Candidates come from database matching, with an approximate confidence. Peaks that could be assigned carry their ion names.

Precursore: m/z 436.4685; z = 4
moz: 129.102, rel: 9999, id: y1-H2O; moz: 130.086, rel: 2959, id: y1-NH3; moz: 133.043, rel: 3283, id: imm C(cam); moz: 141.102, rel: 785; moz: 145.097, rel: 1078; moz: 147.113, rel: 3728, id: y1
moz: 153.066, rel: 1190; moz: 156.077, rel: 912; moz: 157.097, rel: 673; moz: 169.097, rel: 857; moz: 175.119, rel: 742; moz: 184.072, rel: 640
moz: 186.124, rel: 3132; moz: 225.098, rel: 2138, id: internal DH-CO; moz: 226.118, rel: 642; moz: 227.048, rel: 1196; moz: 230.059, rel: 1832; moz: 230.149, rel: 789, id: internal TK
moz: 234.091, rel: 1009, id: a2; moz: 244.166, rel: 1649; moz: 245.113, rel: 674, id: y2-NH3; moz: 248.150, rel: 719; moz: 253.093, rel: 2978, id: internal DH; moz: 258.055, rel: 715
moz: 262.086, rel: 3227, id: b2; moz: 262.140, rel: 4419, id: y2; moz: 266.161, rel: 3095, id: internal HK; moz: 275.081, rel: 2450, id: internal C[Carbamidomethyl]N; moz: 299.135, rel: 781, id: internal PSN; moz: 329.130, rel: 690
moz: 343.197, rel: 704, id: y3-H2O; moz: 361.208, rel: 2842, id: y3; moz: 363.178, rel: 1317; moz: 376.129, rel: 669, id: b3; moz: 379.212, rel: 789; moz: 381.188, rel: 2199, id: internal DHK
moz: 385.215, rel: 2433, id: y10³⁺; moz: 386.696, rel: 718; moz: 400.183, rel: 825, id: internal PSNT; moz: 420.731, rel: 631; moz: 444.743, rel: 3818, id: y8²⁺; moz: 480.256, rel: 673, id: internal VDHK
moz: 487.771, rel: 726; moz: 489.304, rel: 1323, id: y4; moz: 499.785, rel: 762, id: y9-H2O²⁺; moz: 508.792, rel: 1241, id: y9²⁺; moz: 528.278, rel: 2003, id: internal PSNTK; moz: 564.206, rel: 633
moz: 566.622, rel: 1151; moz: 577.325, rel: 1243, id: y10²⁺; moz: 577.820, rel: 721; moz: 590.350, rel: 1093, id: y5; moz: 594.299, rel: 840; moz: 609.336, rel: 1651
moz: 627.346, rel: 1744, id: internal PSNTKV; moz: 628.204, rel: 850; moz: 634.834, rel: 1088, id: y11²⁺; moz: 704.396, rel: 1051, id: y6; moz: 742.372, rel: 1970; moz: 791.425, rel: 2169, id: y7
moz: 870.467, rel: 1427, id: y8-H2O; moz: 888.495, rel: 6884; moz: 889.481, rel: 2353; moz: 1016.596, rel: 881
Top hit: TC[Carbamidomethyl]NVDHKPSNTKVDK (prob. 99%)
Chemical formula: C71H119N23O26S
Mass error: +1.8 ppm
Intensity explained: 64%
Precursor neutral mass: 1741.845 Da
Order not shown by the fragments: T1-C2

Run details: Sample origin: Homo sapiens. Recorded for this sample: clinical group: histologically normal; time: fetal; material: gut; extract: basic reversed-phase peptide fractionation; method: basic reversed-phase fractionation, LTQ Orbitrap Elite; fraction: 05. The spectra were recorded with HCD fragmentation.